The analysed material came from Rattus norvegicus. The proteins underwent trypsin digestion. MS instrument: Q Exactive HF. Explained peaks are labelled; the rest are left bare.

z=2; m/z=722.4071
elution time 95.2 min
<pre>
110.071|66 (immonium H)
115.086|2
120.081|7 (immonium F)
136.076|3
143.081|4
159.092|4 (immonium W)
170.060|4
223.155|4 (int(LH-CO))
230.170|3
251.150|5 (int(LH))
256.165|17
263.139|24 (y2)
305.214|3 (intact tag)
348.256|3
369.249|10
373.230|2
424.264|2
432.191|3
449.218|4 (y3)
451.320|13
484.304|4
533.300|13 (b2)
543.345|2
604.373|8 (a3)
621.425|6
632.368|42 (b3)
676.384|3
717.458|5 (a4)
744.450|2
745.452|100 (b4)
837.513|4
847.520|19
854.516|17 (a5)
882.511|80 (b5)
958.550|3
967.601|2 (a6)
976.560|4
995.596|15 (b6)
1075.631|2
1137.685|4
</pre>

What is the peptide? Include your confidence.
(tmtpro)-NNVLHLWPF, probability 99%

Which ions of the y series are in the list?
y2 and y3.

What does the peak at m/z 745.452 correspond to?
The ion b4 gives the peak at m/z 745.452; it corresponds to the first 4 residues (NNVL), charge 1+.

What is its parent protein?
[F-actin]-monooxygenase MICAL2 (Mical2, D4A1F2), residues 124 to 132 (shared; other genes: 1).